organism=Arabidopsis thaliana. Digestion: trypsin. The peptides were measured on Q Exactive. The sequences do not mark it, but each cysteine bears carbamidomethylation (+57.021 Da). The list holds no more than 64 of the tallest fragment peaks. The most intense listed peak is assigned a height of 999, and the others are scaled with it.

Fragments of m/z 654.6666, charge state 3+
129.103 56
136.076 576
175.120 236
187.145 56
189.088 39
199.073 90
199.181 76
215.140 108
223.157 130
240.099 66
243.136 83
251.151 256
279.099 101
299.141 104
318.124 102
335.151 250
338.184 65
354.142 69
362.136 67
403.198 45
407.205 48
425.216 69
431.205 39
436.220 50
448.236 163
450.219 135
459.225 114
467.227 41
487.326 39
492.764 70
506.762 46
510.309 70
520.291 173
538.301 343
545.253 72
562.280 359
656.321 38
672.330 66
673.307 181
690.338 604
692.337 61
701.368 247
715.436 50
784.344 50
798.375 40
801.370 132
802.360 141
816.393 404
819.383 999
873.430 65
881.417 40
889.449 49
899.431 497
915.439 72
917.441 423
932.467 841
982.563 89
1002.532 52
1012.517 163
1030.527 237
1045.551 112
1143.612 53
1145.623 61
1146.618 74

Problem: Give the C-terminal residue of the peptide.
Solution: Arginine, i.e. R.

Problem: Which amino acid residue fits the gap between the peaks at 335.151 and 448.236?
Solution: The spacing of 113.085 matches leucine or isoleucine (L/I), whose residue mass is 113.084.

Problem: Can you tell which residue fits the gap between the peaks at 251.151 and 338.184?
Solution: The interval measures 87.033 and matches serine (S), residue mass 87.032.

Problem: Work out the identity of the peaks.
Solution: 136.076 = imm Y | 175.120 = y1 | 187.145 = int. TL-28 | 215.140 = int. TL | 223.157 = a2 | 243.136 = int. LE | 251.151 = b2 | 279.099 = int. YD | 318.124 = y2-17 | 335.151 = y2 | 338.184 = b3 | 407.205 = b4-18 | 425.216 = b4 | 431.205 = y3-17 | 448.236 = y3 | 450.219 = b8-18(2+) | 459.225 = b8(2+) | 506.762 = b9-18(2+) | 510.309 = a5 | 520.291 = b5-18 | 538.301 = b5 | 545.253 = y4-17 | 562.280 = y4 | 673.307 = y5-17 | 690.338 = y5 | 701.368 = b6 | 798.375 = b7-18 | 801.370 = y6-18 | 802.360 = y6-17 | 816.393 = b7 | 819.383 = y6 | 889.449 = a8 | 899.431 = b8-18 | 915.439 = y7-17 | 917.441 = b8 | 932.467 = y7 | 1002.532 = a9 | 1012.517 = b9-18 | 1030.527 = b9 | 1045.551 = y8 | 1143.612 = b10

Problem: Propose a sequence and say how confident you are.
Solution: HLSSLYDTLLEQNLCR
Estimated probability: 0.99

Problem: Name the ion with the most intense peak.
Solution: m/z: 819.383 | Ion: y6 | Description: the last 6 residues (EQNLCR), charge 1+